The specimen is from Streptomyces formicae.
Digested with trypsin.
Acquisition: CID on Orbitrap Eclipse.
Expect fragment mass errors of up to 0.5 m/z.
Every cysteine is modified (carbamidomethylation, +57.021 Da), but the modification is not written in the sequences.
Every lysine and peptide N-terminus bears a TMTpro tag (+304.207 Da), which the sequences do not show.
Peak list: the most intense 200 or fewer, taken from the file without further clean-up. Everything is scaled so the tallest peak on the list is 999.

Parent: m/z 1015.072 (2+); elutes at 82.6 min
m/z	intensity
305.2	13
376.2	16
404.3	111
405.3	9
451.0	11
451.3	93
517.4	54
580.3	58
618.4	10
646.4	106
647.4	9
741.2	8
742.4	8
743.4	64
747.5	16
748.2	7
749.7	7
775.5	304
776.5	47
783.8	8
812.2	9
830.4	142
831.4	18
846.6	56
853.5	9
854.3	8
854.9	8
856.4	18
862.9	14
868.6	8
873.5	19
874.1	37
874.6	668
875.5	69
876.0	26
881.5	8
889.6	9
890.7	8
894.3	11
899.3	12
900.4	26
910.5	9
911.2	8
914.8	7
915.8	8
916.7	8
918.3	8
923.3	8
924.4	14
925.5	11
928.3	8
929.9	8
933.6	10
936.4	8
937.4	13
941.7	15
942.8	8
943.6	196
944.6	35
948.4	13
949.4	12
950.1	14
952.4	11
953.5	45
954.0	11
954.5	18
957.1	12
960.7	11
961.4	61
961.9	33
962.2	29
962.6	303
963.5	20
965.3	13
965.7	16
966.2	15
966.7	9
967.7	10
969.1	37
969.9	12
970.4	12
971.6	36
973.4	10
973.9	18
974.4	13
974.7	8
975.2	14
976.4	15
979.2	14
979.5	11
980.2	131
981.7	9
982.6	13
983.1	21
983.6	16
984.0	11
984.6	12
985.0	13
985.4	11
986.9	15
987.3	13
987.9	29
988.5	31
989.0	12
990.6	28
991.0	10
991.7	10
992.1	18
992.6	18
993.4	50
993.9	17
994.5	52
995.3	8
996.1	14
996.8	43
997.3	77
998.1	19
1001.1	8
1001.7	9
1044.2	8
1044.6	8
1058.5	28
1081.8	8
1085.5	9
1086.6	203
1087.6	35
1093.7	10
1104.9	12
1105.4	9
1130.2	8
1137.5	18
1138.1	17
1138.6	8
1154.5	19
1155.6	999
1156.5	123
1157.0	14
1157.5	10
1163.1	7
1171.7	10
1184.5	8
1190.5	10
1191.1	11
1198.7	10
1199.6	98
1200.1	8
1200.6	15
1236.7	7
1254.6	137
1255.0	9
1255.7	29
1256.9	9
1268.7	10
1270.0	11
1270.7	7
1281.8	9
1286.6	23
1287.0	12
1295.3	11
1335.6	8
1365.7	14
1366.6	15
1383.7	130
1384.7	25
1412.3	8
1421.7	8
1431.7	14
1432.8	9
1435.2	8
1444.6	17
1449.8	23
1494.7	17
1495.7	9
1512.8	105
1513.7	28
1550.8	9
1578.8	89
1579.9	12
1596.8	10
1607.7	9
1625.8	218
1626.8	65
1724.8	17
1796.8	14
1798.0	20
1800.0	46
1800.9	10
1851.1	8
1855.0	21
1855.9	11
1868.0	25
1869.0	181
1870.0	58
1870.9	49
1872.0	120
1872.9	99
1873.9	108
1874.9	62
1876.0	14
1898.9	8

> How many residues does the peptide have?
The peptide is 12 residues long.

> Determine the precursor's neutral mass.
From (m/z − 1.00728) × 2 we get 2028.129 Da.

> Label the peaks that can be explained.
1155.6 is y7 | 874.6 is b5 | 775.5 is b4 | 1625.8 is y11 | 1086.6 is b7 | 943.6 is y5 | 830.4 is y4 | 1254.6 is y8 | 1383.7 is y9 | 1156.5 is y7 13C | 404.3 is b1 | 646.4 is b3 | 1512.8 is y10 | 1199.6 is b8 | 451.3 is y1 | 1578.8 is b11 | 875.5 is b5 13C | 1626.8 is y11 13C | 743.4 is y3 | 580.3 is y2 | 846.6 is a5 | 517.4 is b2 | 776.5 is b4 13C | 953.5 is b6-H2O | 971.6 is b6 | 944.6 is y5 13C | 1087.6 is b7 13C | 1513.7 is y10 13C | 1384.7 is y9 13C | 1449.8 is b10 | 1286.6 is b9 | 831.4 is y4 13C | 1579.9 is b11 13C | 647.4 is b3 13C | 405.3 is b1 13C

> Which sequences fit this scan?
VLEEVPDISYEK
Estimated confidence: 99%

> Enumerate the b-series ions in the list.
b1, b2, b3, b4, b5, b6, b7, b8, b9, b10 and b11.